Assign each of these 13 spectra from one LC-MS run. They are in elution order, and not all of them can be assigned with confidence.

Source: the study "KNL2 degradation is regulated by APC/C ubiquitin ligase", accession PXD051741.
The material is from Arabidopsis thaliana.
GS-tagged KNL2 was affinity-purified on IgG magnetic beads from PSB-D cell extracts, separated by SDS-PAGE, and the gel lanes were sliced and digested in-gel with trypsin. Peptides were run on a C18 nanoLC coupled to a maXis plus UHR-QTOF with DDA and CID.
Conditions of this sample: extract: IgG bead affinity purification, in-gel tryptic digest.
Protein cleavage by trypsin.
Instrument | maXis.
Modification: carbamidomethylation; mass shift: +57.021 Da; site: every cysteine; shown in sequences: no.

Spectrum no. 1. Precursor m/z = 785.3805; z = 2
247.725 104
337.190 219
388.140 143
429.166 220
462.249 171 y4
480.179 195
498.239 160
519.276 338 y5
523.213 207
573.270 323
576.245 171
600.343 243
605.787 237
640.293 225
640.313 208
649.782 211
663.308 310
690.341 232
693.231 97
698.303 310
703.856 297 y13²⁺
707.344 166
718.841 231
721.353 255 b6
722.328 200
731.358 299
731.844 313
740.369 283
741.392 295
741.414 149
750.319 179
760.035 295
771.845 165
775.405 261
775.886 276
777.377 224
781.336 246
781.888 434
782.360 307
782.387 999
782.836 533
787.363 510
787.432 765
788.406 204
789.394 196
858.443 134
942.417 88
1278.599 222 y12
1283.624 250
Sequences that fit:
#1 YKESNVCVAGESVK [65%]

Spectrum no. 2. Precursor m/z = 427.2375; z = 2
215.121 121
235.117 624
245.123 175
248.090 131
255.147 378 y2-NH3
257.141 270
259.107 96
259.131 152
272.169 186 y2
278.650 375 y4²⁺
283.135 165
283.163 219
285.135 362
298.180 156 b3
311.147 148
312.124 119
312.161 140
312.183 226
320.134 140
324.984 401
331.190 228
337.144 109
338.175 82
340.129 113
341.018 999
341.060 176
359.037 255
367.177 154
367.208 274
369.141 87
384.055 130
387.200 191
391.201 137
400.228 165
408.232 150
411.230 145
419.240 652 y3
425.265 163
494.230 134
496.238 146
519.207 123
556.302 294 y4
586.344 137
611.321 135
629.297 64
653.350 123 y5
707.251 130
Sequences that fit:
#1 SLPHFPR [40%]

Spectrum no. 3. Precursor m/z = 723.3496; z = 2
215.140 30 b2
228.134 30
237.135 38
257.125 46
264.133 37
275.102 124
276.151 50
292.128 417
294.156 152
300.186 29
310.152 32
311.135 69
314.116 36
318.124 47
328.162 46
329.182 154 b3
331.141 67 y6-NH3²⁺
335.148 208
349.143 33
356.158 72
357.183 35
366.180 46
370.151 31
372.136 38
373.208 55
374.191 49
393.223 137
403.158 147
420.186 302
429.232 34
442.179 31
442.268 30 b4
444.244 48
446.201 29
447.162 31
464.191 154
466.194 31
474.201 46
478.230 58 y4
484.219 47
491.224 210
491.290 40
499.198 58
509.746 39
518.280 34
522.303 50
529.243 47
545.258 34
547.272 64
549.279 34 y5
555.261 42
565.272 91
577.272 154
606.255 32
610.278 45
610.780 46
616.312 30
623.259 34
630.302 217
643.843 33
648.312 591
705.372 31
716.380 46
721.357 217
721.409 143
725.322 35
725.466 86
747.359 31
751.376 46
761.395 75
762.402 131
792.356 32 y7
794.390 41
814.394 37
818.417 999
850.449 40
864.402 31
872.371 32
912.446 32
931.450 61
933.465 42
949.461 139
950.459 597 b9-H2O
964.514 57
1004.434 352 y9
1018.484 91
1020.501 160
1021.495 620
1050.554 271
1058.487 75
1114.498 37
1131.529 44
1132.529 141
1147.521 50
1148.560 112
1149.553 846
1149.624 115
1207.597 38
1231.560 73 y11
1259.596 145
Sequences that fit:
#1 TINLPDNEAEAMK [90%]
Mass error: -1.5 ppm
Bonds covered: 6 of 12
Another precursor seems to contribute: SVLESHFEELEK/2 at m/z 723.86, with b4 429.232, y4 518.280, y6 794.390, y7 931.450, y8 1018.484, y9 1147.521

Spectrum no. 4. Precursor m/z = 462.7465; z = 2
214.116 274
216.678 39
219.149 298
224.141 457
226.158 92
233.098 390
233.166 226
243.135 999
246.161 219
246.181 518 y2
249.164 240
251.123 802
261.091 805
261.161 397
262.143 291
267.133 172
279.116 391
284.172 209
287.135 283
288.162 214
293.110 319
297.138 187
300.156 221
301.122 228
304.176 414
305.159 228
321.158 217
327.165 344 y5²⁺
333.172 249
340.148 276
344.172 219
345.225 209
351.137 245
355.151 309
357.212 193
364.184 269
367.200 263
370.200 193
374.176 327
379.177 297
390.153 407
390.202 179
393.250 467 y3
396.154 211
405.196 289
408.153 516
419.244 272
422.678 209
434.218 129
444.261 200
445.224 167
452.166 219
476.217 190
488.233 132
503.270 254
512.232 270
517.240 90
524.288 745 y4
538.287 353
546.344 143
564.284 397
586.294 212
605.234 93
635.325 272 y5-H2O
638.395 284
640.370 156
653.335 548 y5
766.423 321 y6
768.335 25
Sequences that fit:
#1 SAIEMFVK [90%]
Mass error: -0.2 ppm
Bonds covered: 5 of 7

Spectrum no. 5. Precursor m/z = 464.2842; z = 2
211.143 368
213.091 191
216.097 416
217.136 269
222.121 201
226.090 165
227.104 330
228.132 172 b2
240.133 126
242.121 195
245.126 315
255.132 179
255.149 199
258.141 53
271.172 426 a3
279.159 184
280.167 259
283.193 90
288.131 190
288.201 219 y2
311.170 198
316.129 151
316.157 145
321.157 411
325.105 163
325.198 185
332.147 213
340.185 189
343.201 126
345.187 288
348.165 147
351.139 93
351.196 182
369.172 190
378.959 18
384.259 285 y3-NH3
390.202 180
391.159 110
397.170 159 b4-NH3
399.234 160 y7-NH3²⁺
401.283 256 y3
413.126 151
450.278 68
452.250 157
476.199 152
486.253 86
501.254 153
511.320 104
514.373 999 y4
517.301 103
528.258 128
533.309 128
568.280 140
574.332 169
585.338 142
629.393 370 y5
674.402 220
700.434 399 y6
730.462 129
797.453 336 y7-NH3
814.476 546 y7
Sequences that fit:
#1 INADLLLR [95%]
Mass error: -1.2 ppm
Bonds covered: 6 of 7

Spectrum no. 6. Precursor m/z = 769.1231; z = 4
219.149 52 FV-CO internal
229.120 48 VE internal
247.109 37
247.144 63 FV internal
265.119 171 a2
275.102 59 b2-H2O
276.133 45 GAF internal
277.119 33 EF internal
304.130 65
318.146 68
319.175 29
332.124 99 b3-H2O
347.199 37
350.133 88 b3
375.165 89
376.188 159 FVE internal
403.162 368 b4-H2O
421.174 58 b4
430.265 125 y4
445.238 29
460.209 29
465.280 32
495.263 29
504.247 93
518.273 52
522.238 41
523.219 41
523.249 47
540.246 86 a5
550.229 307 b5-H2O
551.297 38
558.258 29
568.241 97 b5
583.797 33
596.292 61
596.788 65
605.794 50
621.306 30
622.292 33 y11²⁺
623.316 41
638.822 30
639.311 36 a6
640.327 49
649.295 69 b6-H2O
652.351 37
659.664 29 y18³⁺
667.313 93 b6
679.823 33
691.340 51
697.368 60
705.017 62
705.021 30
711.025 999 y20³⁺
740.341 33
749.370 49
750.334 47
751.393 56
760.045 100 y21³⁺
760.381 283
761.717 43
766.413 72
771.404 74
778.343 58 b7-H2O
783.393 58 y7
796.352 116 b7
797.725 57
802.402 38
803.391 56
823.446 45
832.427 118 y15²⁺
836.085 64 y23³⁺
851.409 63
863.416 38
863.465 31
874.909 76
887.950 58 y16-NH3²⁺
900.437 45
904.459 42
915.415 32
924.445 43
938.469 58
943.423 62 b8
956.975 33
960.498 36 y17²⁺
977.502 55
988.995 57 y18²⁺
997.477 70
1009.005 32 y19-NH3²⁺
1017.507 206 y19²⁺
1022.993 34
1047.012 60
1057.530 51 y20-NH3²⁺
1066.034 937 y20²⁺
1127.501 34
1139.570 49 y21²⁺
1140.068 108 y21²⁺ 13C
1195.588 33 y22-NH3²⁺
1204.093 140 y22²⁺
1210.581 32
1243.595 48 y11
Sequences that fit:
#1 EYGAFVEFPGGQQGLLHMSELSHEPVSK [90%]
Mass error: -0.6 ppm
Bonds covered: 13 of 27

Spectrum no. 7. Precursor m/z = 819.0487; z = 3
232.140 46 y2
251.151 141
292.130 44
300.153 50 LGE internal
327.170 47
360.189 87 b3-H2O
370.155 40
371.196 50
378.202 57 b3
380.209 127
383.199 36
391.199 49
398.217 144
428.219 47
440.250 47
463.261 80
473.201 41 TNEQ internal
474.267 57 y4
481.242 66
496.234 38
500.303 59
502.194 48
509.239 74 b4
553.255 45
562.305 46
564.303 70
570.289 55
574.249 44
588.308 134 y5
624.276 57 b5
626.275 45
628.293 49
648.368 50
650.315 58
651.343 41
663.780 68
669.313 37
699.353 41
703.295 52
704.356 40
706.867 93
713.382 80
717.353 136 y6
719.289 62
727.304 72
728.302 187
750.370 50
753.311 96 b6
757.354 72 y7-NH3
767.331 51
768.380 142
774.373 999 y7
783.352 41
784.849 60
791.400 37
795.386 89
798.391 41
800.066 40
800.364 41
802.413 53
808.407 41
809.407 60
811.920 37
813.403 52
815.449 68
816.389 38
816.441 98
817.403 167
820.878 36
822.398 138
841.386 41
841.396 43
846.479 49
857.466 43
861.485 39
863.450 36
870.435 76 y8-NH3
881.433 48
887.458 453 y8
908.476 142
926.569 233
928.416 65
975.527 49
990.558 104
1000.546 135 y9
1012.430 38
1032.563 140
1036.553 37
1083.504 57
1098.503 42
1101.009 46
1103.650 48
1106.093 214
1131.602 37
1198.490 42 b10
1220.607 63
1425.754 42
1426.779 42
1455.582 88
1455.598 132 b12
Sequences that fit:
#1 ITYMDETTNEQEILGENLEGR [99%]
Mass error: +0.9 ppm
Bonds covered: 12 of 20

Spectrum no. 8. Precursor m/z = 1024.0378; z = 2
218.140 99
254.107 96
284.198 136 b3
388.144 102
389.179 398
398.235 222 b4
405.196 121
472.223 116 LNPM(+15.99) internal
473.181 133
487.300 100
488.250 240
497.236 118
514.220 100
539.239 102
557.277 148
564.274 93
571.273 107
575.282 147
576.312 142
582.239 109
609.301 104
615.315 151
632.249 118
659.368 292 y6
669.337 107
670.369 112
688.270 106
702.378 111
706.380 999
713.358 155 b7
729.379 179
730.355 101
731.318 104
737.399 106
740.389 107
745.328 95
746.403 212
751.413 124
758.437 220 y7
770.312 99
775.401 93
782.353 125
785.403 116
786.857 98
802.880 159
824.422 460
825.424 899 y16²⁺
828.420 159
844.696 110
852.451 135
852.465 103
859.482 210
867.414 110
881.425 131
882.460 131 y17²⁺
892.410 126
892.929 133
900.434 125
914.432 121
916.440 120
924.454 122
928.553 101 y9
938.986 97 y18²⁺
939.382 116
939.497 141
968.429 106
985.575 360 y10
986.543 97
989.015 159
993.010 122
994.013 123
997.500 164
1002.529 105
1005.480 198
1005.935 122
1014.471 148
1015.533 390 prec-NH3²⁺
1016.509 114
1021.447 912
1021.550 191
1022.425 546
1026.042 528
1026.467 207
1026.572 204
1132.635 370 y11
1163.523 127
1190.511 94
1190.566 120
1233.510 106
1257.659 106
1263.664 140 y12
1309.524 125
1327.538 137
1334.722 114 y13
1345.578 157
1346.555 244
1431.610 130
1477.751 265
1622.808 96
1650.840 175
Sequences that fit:
#1 AVLNPM(+15.99)AAMFGGIVGQEVVK [99%]
Mass error: -1.5 ppm
Bonds covered: 10 of 19

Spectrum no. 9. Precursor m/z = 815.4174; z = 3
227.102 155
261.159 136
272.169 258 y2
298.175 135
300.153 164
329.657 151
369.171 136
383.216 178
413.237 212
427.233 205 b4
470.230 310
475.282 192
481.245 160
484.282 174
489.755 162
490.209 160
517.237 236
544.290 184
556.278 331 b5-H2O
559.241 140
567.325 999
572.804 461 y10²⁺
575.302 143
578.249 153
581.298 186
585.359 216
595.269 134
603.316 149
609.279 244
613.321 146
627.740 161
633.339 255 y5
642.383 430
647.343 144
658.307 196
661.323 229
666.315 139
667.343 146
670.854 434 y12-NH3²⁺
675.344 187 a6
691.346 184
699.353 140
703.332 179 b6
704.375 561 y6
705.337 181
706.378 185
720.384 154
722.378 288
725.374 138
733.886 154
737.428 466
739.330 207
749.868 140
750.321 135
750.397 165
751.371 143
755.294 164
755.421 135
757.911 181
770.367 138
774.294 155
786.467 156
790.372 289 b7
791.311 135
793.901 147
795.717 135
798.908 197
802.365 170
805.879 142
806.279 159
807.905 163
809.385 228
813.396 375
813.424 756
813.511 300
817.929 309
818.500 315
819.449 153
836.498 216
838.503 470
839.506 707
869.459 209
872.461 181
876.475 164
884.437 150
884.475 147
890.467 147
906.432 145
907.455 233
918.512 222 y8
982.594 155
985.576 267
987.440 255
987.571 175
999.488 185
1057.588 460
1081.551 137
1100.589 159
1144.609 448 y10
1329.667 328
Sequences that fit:
#1 GQQIFESPISVNPETIATM(+15.99)LPR [90%]
Mass error: -4.6 ppm
Bonds covered: 8 of 21

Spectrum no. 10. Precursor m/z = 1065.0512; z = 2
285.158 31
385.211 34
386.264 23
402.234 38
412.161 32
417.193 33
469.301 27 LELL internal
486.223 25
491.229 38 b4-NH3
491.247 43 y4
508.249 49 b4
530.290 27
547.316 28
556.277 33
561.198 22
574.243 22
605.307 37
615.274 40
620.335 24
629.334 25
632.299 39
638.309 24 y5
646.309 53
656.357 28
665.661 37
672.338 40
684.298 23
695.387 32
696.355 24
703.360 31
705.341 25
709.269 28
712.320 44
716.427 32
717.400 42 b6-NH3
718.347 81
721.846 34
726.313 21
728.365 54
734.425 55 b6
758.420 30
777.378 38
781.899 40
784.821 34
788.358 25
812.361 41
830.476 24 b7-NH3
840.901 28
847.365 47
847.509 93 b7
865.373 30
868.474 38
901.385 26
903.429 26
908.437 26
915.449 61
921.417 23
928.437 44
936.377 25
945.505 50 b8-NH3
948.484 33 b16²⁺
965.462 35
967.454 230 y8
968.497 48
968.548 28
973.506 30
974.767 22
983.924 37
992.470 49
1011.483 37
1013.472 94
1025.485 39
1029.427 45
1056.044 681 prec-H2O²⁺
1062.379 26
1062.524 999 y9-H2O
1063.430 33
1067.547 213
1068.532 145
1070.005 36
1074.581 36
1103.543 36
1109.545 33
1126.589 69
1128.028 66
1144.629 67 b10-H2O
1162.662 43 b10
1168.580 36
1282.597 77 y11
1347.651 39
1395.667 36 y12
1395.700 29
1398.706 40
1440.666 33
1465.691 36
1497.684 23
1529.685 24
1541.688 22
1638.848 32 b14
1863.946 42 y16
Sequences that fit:
#1 QHLELLLDSIPTMFQESK [90%]
Mass error: +0.2 ppm
Bonds covered: 8 of 17

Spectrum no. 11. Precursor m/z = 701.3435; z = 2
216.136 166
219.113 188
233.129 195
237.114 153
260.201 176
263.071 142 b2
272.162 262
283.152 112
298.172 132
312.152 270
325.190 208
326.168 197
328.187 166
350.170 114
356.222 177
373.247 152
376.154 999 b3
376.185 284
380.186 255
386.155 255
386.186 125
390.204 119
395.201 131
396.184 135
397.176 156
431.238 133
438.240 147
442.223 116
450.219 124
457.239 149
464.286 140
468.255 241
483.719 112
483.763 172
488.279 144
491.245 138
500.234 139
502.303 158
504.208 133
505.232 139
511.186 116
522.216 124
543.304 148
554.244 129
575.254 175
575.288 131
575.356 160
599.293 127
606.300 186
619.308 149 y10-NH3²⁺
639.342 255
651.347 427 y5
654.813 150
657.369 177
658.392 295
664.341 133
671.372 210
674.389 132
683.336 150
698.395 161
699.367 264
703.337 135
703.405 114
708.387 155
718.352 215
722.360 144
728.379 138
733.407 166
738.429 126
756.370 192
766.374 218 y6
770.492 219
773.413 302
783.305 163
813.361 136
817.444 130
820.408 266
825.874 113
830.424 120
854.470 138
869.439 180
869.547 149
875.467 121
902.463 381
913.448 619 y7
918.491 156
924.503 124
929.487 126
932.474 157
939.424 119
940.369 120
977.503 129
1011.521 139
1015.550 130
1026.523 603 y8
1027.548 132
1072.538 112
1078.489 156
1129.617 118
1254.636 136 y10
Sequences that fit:
#1 M(+15.99)DLLFDEIFSR [90%]
Mass error: +5.6 ppm
Bonds covered: 6 of 10

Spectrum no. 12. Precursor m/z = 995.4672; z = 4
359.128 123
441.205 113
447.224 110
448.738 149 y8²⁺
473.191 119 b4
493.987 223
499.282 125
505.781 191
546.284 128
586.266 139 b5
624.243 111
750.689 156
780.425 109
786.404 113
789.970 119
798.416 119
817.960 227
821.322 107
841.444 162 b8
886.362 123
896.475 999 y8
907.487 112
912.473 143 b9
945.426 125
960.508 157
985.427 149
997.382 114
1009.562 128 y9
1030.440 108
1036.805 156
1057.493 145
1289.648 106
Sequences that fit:
#1 DIEDILAAAEAGEEENDEEGGWGLEDLVLPPELDTPK [60%]

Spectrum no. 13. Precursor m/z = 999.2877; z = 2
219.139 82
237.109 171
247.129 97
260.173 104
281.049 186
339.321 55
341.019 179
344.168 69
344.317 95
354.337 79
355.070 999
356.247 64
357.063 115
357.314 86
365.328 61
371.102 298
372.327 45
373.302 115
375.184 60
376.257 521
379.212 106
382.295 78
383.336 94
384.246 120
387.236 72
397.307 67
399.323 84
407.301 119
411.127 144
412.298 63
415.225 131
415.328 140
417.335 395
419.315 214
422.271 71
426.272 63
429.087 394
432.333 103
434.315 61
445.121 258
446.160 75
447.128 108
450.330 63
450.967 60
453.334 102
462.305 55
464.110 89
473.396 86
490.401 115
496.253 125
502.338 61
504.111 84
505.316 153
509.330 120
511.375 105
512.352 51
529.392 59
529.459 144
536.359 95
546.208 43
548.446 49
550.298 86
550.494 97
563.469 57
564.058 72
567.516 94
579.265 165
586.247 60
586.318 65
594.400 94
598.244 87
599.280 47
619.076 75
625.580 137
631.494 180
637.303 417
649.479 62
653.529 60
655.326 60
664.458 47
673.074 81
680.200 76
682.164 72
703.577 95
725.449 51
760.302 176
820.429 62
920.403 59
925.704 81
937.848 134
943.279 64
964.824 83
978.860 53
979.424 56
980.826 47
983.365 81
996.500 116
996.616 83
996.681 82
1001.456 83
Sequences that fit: unassigned